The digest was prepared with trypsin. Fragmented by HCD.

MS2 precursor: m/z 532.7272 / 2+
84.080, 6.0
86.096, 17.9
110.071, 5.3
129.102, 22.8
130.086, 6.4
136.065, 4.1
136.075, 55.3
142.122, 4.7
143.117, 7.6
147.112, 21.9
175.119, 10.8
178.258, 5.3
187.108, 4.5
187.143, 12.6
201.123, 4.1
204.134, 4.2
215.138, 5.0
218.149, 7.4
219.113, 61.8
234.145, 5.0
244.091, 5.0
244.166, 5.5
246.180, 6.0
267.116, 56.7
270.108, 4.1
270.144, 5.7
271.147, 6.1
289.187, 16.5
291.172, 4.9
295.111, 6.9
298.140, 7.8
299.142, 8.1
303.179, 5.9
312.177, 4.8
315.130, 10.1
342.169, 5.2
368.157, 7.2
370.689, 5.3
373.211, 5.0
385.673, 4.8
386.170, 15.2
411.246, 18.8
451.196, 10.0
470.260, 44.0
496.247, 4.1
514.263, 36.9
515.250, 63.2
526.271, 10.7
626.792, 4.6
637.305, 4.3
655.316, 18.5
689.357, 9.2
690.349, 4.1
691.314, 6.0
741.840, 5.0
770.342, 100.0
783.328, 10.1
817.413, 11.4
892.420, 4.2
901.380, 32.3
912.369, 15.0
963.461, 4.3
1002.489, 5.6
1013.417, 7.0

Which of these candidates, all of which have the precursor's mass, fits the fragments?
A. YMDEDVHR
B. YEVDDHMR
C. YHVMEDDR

Chosen: A (YMDEDVHR). Matched b and y fragment ions: 10 for A, 3 for B and 3 for C.

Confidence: very high
Ion assignments: 175.119 is y1 +R; 312.177 is y2 +H; 411.246 is y3 +V; 526.271 is y4 +D; 655.316 is y5 +E; 770.342 is y6 +D; 385.673 is y6++; 901.380 is y7 +M; 451.196 is y7++; 295.111 is b2 +YM; 637.305 is y5-H2O; 267.116 is a2; 110.071 is imm H; 136.075 is imm Y